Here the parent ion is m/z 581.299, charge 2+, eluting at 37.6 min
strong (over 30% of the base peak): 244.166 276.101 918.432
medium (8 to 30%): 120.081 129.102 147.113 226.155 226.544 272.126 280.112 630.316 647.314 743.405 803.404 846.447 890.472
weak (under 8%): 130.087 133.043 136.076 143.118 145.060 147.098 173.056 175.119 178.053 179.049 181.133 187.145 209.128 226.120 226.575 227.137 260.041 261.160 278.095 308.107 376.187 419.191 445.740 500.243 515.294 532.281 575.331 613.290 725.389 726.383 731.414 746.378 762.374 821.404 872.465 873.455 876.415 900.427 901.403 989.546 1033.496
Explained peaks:
y1 +K: 147.113
y2 +P: 244.166
y4 +RD: 515.294
y5 +D: 630.316
y6 +L: 743.405
y7 +F: 890.472
y7 2+: 445.740
y8 +V: 989.546
b2 +DG: 173.056
b3 +V: 272.126
b4 +F: 419.191
b5 +L: 532.281
b7 +DR: 803.404
b8 +D: 918.432
y1-H2O: 129.102
y1-NH3: 130.087
y2-H2O: 226.155
y2-NH3: 227.137
y5-NH3: 613.290
y6-H2O: 725.389
y6-NH3: 726.383
y7-H2O: 872.465
y7-NH3: 873.455
b8-H2O: 900.427
b8-NH3: 901.403
a2: 145.060
int FL: 261.160
int FLD: 376.187
int LDRD: 500.243
imm F: 120.081
Possible peptides:
#1 DGVFLDRDPK (0.99)
Modified residues: none; Molecular formula: C51H80N14O17; Taxon: Fervidobacterium changbaicum; Measured neutral mass: 1160.583 Da

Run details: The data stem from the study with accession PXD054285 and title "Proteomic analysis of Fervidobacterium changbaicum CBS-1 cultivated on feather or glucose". This one is from Fervidobacterium changbaicum. Recorded for this sample: strain: CBS-1; genome: CP026721. Digestion of the proteins employed trypsin. MS/MS acquired on Orbitrap Exploris 480.